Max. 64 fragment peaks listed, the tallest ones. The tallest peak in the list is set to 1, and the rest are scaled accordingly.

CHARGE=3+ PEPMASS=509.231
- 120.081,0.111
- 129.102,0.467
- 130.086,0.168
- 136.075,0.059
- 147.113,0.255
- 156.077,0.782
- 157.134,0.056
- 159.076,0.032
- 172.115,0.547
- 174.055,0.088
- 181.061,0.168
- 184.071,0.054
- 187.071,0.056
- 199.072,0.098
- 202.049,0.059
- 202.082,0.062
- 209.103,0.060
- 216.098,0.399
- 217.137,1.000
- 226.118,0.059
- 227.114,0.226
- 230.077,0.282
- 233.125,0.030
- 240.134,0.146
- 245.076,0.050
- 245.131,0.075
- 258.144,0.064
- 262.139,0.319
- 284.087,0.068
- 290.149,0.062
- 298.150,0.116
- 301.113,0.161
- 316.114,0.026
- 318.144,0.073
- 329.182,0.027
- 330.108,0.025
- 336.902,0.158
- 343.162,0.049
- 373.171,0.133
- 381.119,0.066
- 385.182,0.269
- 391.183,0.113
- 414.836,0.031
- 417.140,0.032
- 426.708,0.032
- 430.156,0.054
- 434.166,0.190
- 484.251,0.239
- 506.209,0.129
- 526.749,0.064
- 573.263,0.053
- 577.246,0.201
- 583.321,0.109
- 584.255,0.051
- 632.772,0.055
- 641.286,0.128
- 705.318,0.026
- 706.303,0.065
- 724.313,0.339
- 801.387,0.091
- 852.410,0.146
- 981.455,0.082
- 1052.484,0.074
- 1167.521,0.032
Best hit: MINDAEKFADEDK
Chance of being right: 99%
Mods: none; Formula: C64H100N16O25S; Theoretical neutral mass: 1524.6766 Da; Intensity explained: 47%; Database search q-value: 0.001; Measured neutral mass: 1524.671 Da; Residues whose order the peaks leave open: M1-I2
Peaks accounted for:
120.081: immonium F
129.102: y1-H2O
130.086: y1-NH3
147.113: y1
217.137: a2
245.131: b2
262.139: y2
301.113: int NDA
316.114: int DAE
329.182: int AEK
343.162: int IND
373.171: y3-H2O
391.183: y3
426.708: y7++
430.156: int NDAE
506.209: y4
526.749: y9++
577.246: y5
584.255: y10++
632.772: b11++
641.286: y11++
706.303: y6-H2O
724.313: y6
852.410: y7
981.455: y8
1052.484: y9
1167.521: y10

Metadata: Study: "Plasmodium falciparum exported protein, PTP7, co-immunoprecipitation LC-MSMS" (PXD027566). Sample origin: Plasmodium falciparum 3D7. The digestion used trypsin. Acquired on Q Exactive HF.